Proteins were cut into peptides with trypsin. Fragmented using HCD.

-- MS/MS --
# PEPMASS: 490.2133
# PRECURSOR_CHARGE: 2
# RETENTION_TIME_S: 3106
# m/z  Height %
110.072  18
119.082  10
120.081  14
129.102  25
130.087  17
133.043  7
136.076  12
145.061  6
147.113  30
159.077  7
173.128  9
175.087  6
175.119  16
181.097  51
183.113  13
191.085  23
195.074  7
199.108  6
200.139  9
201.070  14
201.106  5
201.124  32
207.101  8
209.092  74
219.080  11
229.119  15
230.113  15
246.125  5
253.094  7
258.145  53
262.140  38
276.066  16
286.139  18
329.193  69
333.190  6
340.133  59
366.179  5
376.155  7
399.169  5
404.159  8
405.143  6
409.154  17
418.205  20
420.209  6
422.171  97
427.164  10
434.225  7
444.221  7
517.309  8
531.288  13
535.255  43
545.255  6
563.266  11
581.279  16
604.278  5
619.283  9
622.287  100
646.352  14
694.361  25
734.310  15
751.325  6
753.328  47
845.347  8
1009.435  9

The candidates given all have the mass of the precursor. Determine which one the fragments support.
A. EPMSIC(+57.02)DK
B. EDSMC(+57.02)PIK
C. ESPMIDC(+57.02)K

Choice A, EPMSIC(+57.02)DK. Matched b and y ions per candidate: 6 for A, 1 for B and 3 for C.

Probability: 99%
Assignments:
mz,ion
129.10,y1-H2O
130.09,y1-NH3
133.04,immonium C(cam)
147.11,y1
173.13,int(SI-CO)
183.11,int(SI-H2O)
191.09,int(MS-CO)
199.11,a2
201.07,int(MS-H2O)
201.12,int(SI)
209.09,b2-H2O
219.08,int(MS)
262.14,y2
276.07,int(C(+57.02)D)
340.13,b3-H2O
404.16,y3-H2O
405.14,y3-NH3
422.17,y3
427.16,b4-H2O
535.26,y4
604.28,y5-H2O
622.29,y5
753.33,y6